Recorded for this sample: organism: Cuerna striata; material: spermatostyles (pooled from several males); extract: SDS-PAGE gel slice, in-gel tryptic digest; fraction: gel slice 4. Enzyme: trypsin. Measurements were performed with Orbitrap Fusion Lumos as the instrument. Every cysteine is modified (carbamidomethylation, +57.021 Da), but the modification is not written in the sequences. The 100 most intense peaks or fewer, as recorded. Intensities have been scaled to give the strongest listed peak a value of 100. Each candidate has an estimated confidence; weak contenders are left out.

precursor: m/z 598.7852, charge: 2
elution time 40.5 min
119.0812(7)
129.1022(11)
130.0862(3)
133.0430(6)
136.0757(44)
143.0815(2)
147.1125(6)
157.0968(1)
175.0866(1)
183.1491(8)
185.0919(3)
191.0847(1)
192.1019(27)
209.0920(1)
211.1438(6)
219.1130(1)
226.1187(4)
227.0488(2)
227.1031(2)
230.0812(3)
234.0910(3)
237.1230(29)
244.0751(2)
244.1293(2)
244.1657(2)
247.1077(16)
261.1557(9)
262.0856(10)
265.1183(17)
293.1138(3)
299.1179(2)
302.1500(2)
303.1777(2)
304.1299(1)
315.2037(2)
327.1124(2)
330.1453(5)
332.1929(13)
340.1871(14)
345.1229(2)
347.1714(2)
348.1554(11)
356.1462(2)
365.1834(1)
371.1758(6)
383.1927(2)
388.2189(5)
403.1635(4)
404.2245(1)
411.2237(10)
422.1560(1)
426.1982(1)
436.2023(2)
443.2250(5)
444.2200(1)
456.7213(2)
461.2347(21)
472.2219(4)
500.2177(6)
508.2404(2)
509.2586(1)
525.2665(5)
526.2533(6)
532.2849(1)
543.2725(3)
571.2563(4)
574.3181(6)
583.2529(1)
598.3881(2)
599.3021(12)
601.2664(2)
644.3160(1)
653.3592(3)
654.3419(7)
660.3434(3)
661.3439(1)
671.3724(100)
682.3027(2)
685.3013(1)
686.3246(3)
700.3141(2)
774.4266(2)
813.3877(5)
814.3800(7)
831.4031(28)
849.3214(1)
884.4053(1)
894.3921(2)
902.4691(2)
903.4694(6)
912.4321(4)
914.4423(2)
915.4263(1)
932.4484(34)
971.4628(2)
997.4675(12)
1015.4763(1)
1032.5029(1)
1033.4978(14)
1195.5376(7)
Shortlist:
- YTTCPIEANK, very high, 99%
Modified residues: only the fixed ones | Monoisotopic mass: 1195.5543 Da | Precursor error: +1.3 ppm | Intensity explained: 70% | Bond coverage: 9 of 9 | Precursor neutral mass: 1195.556 Da | Order not shown by the fragments: none
Marked peaks:
m/z 129.1022: y1-H2O
m/z 130.0862: y1-NH3
m/z 133.0430: C(cam) immonium
m/z 136.0757: Y immonium
m/z 147.1125: y1
m/z 183.1491: int PI-CO
m/z 211.1438: int PI
m/z 234.0910: int TC-CO
m/z 237.1230: a2
m/z 244.0751: int TC-H2O
m/z 244.1293: y2-NH3
m/z 247.1077: b2-H2O
m/z 261.1557: y2
m/z 262.0856: int TC
m/z 265.1183: b2
m/z 332.1929: y3
m/z 340.1871: int PIE
m/z 348.1554: b3-H2O
m/z 371.1758: int CPI
m/z 411.2237: int PIEA
m/z 443.2250: y4-H2O
m/z 461.2347: y4
m/z 472.2219: int TCPI
m/z 500.2177: int CPIE
m/z 525.2665: int PIEAN
m/z 574.3181: y5
m/z 653.3592: y6-H2O
m/z 654.3419: y6-NH3
m/z 671.3724: y6
m/z 813.3877: y7-H2O
m/z 814.3800: y7-NH3
m/z 831.4031: y7
m/z 914.4423: y8-H2O
m/z 915.4263: y8-NH3
m/z 932.4484: y8
m/z 1033.4978: y9
Looks chimeric with: YEELQQTAGR [z=2] - b2 293.1138, y3 303.1777, y4 404.2245, b3 422.1560, y5 532.2849, y6 660.3434, y8 902.4691